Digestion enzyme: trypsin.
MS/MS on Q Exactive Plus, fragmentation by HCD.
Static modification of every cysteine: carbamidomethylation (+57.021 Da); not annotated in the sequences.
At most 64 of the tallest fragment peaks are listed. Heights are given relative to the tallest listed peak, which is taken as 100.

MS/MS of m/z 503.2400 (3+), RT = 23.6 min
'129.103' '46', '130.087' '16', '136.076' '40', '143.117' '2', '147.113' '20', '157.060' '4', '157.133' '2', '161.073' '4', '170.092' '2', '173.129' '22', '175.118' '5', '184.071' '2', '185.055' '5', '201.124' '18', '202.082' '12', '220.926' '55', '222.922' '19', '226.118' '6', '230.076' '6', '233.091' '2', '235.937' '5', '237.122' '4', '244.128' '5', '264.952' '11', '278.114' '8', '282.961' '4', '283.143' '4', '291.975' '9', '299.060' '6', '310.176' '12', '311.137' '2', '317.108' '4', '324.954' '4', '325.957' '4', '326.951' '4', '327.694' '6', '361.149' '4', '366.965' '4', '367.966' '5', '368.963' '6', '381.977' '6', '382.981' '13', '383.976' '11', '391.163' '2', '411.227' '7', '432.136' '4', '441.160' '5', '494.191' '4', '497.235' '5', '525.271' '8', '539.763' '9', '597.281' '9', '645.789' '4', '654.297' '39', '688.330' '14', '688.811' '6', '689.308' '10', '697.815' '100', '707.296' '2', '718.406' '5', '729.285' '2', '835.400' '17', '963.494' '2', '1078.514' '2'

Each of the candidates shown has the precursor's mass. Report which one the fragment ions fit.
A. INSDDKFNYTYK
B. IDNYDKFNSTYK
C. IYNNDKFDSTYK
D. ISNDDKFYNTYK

Option: D; peptide: ISNDDKFYNTYK.

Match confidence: 99%
What each peak is:
  697.815 y11++
  129.103 y1-H2O
  136.076 imm Y
  654.297 y10++
  173.129 a2
  147.113 y1
  201.124 b2
  835.400 y6
  130.087 y1-NH3
  688.330 y5
  202.082 int SN
  310.176 y2
  689.308 y11-NH3++
  539.763 y8++
  597.281 y9++
  278.114 int YN
  525.271 y4
  411.227 y3
  230.076 int ND
  688.811 y11-H2O++
  244.128 int DK
  497.235 precursor-H2O+++
  645.789 y10-NH3++
  317.108 int SND
  283.143 int FY-CO
  432.136 int SNDD
  184.071 int SN-H2O
  311.137 int FY
  1078.514 y8
  963.494 y7